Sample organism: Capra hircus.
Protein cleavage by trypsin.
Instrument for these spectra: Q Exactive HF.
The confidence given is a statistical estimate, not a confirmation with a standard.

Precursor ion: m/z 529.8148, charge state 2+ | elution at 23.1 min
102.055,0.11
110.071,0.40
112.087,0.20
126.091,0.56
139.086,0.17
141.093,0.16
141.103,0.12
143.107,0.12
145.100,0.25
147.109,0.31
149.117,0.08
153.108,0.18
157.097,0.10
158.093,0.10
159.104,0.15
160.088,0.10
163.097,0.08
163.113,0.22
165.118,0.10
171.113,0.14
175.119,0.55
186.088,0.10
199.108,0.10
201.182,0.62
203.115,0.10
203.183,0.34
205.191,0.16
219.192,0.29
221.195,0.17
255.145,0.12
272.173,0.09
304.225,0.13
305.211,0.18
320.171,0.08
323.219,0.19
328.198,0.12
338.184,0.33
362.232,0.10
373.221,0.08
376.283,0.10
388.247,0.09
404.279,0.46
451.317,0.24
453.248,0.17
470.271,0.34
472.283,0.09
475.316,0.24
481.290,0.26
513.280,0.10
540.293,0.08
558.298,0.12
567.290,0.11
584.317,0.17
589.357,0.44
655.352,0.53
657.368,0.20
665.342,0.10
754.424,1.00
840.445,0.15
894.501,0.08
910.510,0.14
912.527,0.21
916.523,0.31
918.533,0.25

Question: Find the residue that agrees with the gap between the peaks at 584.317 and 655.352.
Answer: For a gap of 71.035, the match is alanine (A), with residue mass 71.037.

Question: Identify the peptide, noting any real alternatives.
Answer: [+304.2054]-VANPTRP
Confidence: almost certain

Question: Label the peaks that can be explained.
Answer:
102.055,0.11 [none]
110.071,0.40 [none]
112.087,0.20 [imm(R-NH3)]
126.091,0.56 [none]
139.086,0.17 [none]
141.093,0.16 [none]
141.103,0.12 [none]
143.107,0.12 [none]
145.100,0.25 [none]
147.109,0.31 [none]
149.117,0.08 [none]
153.108,0.18 [none]
157.097,0.10 [none]
158.093,0.10 [none]
159.104,0.15 [none]
160.088,0.10 [none]
163.097,0.08 [none]
163.113,0.22 [none]
165.118,0.10 [none]
171.113,0.14 [none]
175.119,0.55 [none]
186.088,0.10 [none]
199.108,0.10 [none]
201.182,0.62 [none]
203.115,0.10 [none]
203.183,0.34 [none]
205.191,0.16 [none]
219.192,0.29 [none]
221.195,0.17 [none]
255.145,0.12 [y2-NH3]
272.173,0.09 [y2]
304.225,0.13 [none]
305.211,0.18 [tag ion]
320.171,0.08 [none]
323.219,0.19 [none]
328.198,0.12 [none]
338.184,0.33 [none]
362.232,0.10 [none]
373.221,0.08 [y3]
376.283,0.10 [a1]
388.247,0.09 [none]
404.279,0.46 [b1]
451.317,0.24 [none]
453.248,0.17 [y4-NH3]
470.271,0.34 [y4]
472.283,0.09 [b6^2]
475.316,0.24 [b2]
481.290,0.26 [none]
513.280,0.10 [none]
540.293,0.08 [none]
558.298,0.12 [none]
567.290,0.11 [y5-NH3]
584.317,0.17 [y5]
589.357,0.44 [b3]
655.352,0.53 [y6]
657.368,0.20 [none]
665.342,0.10 [none]
754.424,1.00 [none]
840.445,0.15 [none]
894.501,0.08 [none]
910.510,0.14 [none]
912.527,0.21 [none]
916.523,0.31 [none]
918.533,0.25 [none]

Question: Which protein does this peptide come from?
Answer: Serpin family D member 1 (SERPIND1, A0A452ES52), residues 536 to 542.

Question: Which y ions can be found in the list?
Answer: y2, y3, y4, y5 and y6.